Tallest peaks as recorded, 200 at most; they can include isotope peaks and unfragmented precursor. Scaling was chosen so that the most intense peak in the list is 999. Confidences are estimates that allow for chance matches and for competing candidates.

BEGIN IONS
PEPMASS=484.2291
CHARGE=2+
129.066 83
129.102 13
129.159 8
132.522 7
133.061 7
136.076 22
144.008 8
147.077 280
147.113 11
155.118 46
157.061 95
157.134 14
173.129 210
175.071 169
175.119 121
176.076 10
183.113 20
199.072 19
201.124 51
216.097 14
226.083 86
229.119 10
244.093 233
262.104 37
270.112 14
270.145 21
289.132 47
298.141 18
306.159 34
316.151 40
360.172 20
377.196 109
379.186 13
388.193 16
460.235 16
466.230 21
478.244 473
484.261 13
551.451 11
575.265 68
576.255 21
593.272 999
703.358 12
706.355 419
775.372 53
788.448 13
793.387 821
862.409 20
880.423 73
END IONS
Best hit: SSSLDTAMR
Reliability: very high
Chemical formula: C37H66N12O16S
Calculated monoisotopic mass: 966.4440 Da
Error: -0.4 ppm
Explained intensity: 90%
Cleavages seen: 8 of 8
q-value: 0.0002
Measured neutral mass: 966.444 Da
Residues whose order the peaks leave open: none
Fragment annotation:
- 147.077: a(2)
- 157.061: b(2)-H2O
- 173.129: int. SL-CO
- 175.071: b(2)
- 175.119: y(1)
- 176.076: b(2) M+1
- 183.113: int. SL-H2O
- 201.124: int. SL
- 229.119: int. LD
- 244.093: b(3)-H2O
- 262.104: b(3)
- 289.132: y(2)-NH3
- 298.141: int. SLD-H2O
- 306.159: y(2)
- 316.151: int. SLD
- 360.172: y(3)-NH3
- 377.196: y(3)
- 388.193: y(7)-H2O++
- 460.235: y(4)-H2O
- 478.244: y(4)
- 575.265: y(5)-H2O
- 593.272: y(5)
- 706.355: y(6)
- 775.372: y(7)-H2O
- 793.387: y(7)
- 862.409: y(8)-H2O
- 880.423: y(8)

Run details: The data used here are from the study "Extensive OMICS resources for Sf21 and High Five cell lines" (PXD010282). The study covers Spodoptera frugiperda and Trichoplusia ni. Sample details: strain: High Five; material: cells; extract: tryptic peptides, high pH reversed-phase prefractionated; method: MaxQuant Andromeda peak list, HCD FTMS. Cleavage enzyme: trypsin. The software merged each recognised isotope cluster into one peak at charge 1.